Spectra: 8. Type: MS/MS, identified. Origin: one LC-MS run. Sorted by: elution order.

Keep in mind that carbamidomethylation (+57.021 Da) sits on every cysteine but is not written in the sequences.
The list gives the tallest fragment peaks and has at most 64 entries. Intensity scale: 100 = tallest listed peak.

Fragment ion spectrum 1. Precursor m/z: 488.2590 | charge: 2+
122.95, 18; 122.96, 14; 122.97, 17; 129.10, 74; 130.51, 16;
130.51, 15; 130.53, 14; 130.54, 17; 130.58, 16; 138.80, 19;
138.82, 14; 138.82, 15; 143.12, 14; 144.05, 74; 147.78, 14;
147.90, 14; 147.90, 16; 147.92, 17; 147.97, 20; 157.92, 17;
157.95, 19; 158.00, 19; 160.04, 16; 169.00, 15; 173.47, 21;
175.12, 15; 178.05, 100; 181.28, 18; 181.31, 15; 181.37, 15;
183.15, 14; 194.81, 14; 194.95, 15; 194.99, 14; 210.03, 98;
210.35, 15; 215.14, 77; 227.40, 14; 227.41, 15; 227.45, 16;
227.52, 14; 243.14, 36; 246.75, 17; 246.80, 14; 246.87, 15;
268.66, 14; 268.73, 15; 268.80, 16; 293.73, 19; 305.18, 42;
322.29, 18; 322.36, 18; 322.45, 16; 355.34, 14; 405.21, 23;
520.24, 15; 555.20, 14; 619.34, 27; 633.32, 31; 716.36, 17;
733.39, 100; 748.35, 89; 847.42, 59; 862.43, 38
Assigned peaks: 129.10: y1-H2O+, 215.14: a2+, 243.14: b2+, 305.18: y3+, 619.34: y7+, 716.36: y8-NH3+, 733.39: y8+, 862.43: y9+
Call: IENGGSITGK 90%
Molecular formula: C40H70N12O16
Monoisotopic mass: 974.5033 Da
Explained intensity: 25%

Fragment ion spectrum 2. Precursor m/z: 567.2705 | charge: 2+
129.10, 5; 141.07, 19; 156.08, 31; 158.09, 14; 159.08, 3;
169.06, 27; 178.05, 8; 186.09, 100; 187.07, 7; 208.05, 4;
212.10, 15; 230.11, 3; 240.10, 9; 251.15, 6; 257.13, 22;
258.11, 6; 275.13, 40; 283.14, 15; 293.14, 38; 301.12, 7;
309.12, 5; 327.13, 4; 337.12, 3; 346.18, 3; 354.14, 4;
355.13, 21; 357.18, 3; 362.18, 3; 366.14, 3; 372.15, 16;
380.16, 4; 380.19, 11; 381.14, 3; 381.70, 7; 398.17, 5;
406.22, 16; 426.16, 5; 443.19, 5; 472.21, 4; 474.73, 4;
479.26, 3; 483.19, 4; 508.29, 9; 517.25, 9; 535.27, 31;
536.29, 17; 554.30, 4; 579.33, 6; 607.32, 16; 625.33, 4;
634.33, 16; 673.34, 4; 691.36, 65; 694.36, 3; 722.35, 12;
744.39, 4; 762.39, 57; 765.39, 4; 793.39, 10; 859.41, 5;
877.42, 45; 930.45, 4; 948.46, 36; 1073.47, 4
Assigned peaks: 156.08: y1+, 158.09: a2+, 159.08: int(AD-CO), 169.06: b2-NH3+, 186.09: b2+, 187.07: int(AD), 240.10: b3-NH3+, 251.15: int(IH), 257.13: b3+, 258.11: int(ADA), 275.13: y2-H2O+, 293.14: y2+, 301.12: int(NAD), 346.18: y6++, 354.14: b4-H2O+, 355.13: b4-NH3+, 357.18: int(AGVE), 362.18: int(EIH-H2O), 372.15: b4+, 380.19: int(EIH), 381.70: y7++, 406.22: y3+, 426.16: b5-NH3+, 443.19: b5+, 474.73: y9++, 479.26: int(VEIH), 483.19: b6-NH3+, 517.25: y4-H2O+, 535.27: y4+, 634.33: y5+, 673.34: y6-H2O+, 691.36: y6+, 744.39: y7-H2O+, 762.39: y7+, 859.41: y8-H2O+, 877.42: y8+, 930.45: y9-H2O+, 948.46: y9+
Call: ANADAGVEIHH 99%
Molecular formula: C47H72N16O17
Monoisotopic mass: 1132.5261 Da
Explained intensity: 78%

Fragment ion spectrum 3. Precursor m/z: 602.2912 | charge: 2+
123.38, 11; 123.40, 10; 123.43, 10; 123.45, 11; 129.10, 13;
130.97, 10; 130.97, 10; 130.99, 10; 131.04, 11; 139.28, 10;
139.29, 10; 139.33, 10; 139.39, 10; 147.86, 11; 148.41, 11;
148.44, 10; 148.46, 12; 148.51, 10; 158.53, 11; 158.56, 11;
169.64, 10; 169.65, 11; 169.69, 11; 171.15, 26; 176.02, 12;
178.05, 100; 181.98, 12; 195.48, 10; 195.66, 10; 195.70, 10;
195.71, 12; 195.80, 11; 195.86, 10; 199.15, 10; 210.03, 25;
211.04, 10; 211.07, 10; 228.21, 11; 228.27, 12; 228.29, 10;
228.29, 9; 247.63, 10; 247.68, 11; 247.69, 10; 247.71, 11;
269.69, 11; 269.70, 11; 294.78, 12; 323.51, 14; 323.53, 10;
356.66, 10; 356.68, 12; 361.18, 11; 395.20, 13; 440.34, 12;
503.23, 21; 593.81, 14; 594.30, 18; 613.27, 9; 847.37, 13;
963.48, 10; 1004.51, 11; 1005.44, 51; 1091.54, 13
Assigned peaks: 171.15: a2+, 199.15: b2+, 361.18: y3+, 503.23: y9++, 613.27: y5+, 847.37: y7+, 1005.44: y9+
Call: VVSASFHDGER 90%
Molecular formula: C51H78N16O18
Monoisotopic mass: 1202.5680 Da
Explained intensity: 16%

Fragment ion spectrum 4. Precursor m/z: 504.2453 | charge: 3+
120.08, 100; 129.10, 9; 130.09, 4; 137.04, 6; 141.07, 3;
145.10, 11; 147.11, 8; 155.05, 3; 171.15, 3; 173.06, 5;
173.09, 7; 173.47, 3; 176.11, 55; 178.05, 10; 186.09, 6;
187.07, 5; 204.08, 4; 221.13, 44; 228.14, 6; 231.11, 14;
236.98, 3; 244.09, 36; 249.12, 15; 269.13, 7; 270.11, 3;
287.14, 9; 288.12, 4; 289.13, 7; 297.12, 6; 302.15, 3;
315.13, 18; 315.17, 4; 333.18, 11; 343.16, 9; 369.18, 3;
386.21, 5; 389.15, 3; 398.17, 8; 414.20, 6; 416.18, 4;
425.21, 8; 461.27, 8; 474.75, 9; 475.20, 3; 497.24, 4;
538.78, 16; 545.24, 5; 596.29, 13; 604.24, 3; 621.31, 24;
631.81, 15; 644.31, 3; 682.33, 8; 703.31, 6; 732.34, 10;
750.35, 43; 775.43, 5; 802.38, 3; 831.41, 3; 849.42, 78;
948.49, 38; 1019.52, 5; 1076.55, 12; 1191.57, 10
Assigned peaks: 120.08: immonium F, 129.10: y1-H2O+, 130.09: y1-NH3+, 145.10: int(TA-CO), 147.11: y1+, 173.06: int(DG), 173.09: int(TA), 187.07: int(AD), 221.13: a2+, 228.14: int(GAV), 231.11: b2-H2O+, 244.09: int(ADG), 249.12: b2+, 270.11: int(TAD-H2O), 288.12: int(TAD), 289.13: int(CK), 302.15: b3-H2O+, 315.13: int(ADGA), 315.17: y3-H2O+, 333.18: y3+, 343.16: int(DGAV), 389.15: int(VEC), 425.21: y7++, 461.27: y4+, 474.75: y8++, 475.20: int(ECKG), 538.78: y10++, 545.24: b6-H2O+, 596.29: y11++, 621.31: y5+, 631.81: y12++, 644.31: b7-H2O+, 682.33: y13++, 732.34: y6-H2O+, 750.35: y6+, 831.41: y7-H2O+, 849.42: y7+, 948.49: y8+, 1019.52: y9+, 1076.55: y10+, 1191.57: y11+
Call: FTADGAVVECKGEK 99%
Molecular formula: C64H103N17O23S
Monoisotopic mass: 1509.7133 Da
Explained intensity: 79%

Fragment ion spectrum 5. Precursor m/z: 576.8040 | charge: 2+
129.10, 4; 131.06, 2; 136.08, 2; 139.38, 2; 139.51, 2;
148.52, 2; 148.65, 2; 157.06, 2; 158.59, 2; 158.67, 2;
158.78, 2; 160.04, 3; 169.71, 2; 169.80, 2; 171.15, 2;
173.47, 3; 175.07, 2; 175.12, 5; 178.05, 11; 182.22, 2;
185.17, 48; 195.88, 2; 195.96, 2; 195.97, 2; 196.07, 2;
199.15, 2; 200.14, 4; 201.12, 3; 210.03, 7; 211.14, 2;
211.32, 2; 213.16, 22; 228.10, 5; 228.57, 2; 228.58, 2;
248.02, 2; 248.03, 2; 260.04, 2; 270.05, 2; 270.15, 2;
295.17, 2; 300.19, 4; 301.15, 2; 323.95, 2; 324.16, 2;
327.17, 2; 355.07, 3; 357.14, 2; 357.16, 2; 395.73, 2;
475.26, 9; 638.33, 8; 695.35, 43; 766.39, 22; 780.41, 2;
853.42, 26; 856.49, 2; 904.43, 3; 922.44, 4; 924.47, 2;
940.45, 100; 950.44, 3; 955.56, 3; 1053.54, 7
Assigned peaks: 136.08: immonium Y, 157.06: int(SS-H2O), 175.07: int(SS), 175.12: y1+, 185.17: a2+, 201.12: int(LS), 213.16: b2+, 300.19: b3+, 301.15: int(SNV), 475.26: y4+, 638.33: y5+, 695.35: y6+, 766.39: y7+, 853.42: y8+, 922.44: y9-H2O+, 940.45: y9+, 1053.54: y10+
Call: VLSSAGYSNVR 99%
Molecular formula: C49H81N15O17
Monoisotopic mass: 1151.5935 Da
Explained intensity: 73%

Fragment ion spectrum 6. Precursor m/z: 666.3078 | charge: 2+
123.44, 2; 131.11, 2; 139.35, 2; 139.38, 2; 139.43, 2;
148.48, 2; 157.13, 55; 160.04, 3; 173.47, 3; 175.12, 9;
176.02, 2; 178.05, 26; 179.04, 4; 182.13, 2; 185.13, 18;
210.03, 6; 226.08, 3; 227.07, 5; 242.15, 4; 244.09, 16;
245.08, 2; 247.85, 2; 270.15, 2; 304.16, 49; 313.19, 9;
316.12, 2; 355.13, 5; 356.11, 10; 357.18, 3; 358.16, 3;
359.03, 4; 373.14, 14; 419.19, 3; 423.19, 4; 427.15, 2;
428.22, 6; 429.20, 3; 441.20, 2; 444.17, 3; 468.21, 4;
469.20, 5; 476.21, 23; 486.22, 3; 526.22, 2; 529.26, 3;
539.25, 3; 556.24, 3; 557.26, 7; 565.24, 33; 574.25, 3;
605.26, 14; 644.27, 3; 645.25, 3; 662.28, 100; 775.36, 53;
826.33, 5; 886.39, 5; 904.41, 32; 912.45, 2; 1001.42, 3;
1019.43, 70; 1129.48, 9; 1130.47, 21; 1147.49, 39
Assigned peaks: 157.13: a2+, 175.12: y1+, 185.13: b2+, 227.07: int(DE-H2O), 242.15: int(IQ), 244.09: int(QD), 245.08: int(DE), 304.16: y2+, 313.19: b3+, 355.13: int(QDE-H2O), 357.18: int(IQD), 358.16: int(DEL), 373.14: int(QDE), 419.19: y3+, 428.22: b4+, 429.20: int(ELGE), 476.21: y4+, 486.22: int(IQDE), 529.26: a5+, 539.25: b5-H2O+, 557.26: b5+, 565.24: y10-H2O++, 574.25: y10++, 605.26: y5+, 644.27: y6-H2O+, 645.25: y6-NH3+, 662.28: y6+, 775.36: y7+, 886.39: y8-H2O+, 904.41: y8+, 1001.42: y9-H2O+, 1019.43: y9+, 1129.48: y10-H2O+, 1130.47: y10-NH3+, 1147.49: y10+
Call: AIQDELGEGDER 99%
Molecular formula: C53H86N16O24
Monoisotopic mass: 1330.6001 Da
Explained intensity: 85%

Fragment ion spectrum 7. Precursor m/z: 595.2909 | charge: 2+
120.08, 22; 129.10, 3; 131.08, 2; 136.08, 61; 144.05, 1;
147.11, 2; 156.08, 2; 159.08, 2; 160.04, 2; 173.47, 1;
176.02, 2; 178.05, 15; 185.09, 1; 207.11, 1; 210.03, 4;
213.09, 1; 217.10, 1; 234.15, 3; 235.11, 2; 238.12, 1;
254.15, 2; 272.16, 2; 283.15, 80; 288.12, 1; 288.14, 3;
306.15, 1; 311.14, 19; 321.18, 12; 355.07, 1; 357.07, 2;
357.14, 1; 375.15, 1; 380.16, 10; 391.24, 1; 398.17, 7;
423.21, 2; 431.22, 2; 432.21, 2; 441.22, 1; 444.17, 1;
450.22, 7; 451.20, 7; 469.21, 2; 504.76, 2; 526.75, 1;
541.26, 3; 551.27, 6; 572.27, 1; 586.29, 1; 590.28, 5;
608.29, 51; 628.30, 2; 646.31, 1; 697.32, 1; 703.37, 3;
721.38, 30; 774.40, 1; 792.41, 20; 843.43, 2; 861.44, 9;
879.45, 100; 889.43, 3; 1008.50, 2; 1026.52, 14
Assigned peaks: 120.08: immonium F, 129.10: y1-H2O+, 131.08: int(SA-CO), 136.08: immonium Y, 147.11: y1+, 159.08: int(SA), 207.11: int(FS-CO), 217.10: int(FS-H2O), 234.15: y2+, 235.11: int(FS), 254.15: int(SAI-H2O), 272.16: int(SAI), 283.15: a2+, 288.12: int(GTE), 288.14: int(FSA-H2O), 306.15: int(FSA), 311.14: b2+, 321.18: y3+, 375.15: int(GTES), 380.16: b3-H2O+, 398.17: b3+, 431.22: y9-H2O++, 432.21: y4-H2O+, 441.22: a4+, 450.22: y4+, 451.20: b4-H2O+, 469.21: b4+, 504.76: y10-H2O++, 551.27: y5+, 586.29: prec-H2O++, 590.28: y6-H2O+, 608.29: y6+, 703.37: y7-H2O+, 721.38: y7+, 774.40: y8-H2O+, 792.41: y8+, 861.44: y9-H2O+, 879.45: y9+, 1008.50: y10-H2O+, 1026.52: y10+
Call: YFSAIGTESSK 99%
Molecular formula: C53H80N12O19
Monoisotopic mass: 1188.5663 Da
Explained intensity: 90%

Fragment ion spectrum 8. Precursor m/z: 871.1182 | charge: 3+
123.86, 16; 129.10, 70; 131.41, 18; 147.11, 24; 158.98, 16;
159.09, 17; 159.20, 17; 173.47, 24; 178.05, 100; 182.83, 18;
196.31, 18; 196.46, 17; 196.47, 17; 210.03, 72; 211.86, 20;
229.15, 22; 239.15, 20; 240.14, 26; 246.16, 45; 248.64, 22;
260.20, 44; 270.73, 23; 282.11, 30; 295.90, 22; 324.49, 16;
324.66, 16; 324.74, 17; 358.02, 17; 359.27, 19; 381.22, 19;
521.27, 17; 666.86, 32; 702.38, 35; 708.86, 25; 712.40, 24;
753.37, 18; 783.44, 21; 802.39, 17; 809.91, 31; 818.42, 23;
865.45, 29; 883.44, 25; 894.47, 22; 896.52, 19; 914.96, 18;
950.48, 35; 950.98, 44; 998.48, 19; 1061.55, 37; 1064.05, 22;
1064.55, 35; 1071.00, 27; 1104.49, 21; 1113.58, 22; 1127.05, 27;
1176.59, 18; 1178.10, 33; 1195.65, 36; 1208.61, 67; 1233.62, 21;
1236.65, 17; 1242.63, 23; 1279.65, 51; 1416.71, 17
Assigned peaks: 129.10: y1-H2O+, 147.11: y1+, 239.15: b2-H2O+, 240.14: b2-NH3+, 260.20: y2+, 359.27: y3+, 666.86: b12++, 702.38: b13++, 708.86: y13++, 712.40: b6+, 783.44: b7+, 865.45: prec-NH3+++, 896.52: b8+, 914.96: y17++, 950.48: y18++, 950.98: y18++ isotope, 1061.55: y10+, 1064.05: y20++, 1064.55: y20++ isotope, 1113.58: y21++, 1127.05: b21++, 1176.59: b22++, 1178.10: y22++, 1195.65: b11+, 1208.61: y11+, 1233.62: y23-NH3++, 1279.65: y12+, 1416.71: y13+
Call: KQEVNIALNNAHAFGGNNSCLVIK 99%
Molecular formula: C112H183N35O35S
Monoisotopic mass: 2610.3337 Da
Explained intensity: 50%

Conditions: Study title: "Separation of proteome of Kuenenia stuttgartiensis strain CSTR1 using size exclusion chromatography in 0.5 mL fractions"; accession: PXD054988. Sample species: Candidatus Kuenenia stuttgartensis. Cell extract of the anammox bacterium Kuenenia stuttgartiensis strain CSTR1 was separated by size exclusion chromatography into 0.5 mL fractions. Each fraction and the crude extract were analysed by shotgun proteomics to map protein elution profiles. French press lysis, SEC (Superdex 200, 100 mM ammonium bicarbonate), GAPDH internal standard, DTT/IAA, trypsin digestion, C18 desalting, nano-LC-MS/MS on Orbitrap Fusion, 60 min gradient. Experimental condition: run type: fraction series; strain: CSTR1; material: cell extract; extract: size exclusion fraction F18 (0.5 mL); fraction: F18. The protein sample was treated with trypsin for digestion. Acquired on Orbitrap Fusion with HCD.